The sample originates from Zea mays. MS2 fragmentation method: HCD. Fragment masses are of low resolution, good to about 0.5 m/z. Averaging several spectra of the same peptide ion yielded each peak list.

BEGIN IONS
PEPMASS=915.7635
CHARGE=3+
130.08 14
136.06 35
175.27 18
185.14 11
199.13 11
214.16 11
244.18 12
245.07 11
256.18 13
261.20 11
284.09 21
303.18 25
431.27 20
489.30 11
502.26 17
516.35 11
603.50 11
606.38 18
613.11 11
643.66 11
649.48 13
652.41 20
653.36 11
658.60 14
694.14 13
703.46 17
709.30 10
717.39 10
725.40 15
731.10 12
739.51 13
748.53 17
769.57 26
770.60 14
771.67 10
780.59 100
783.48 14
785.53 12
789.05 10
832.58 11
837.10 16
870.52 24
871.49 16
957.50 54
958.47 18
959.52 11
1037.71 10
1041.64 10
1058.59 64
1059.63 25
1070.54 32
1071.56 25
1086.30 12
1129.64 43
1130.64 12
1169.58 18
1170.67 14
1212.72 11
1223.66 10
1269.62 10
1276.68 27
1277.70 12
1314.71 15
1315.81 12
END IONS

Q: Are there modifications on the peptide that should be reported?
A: Yes. The peptide carries the following: carbamidomethylation on C11.

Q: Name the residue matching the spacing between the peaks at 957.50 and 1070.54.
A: gap=113.04; residue=leucine or isoleucine (L/I); residue mass=113.08

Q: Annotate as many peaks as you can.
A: 136.06 imm Y, 175.27 y1, 214.16 y2-H2O, 261.20 b2, 303.18 y3, 489.30 y5, 502.26 b4, 652.41 y6, 653.36 y6 iso1, 739.51 b12²⁺, 783.48 y7, 789.05 b13²⁺, 870.52 y8, 871.49 y8 iso1, 957.50 y9, 958.47 y9 iso1, 1070.54 y10, 1071.56 y10 iso1, 1169.58 y11, 1170.67 y11 iso1, 1314.71 b11, 1315.81 b11 iso1

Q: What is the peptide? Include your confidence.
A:
1. IFQLEHNNTGC[+57.0215]YVVLSSMYADAGR 99%

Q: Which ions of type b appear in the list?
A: b2, b4, b11, b12 and b13.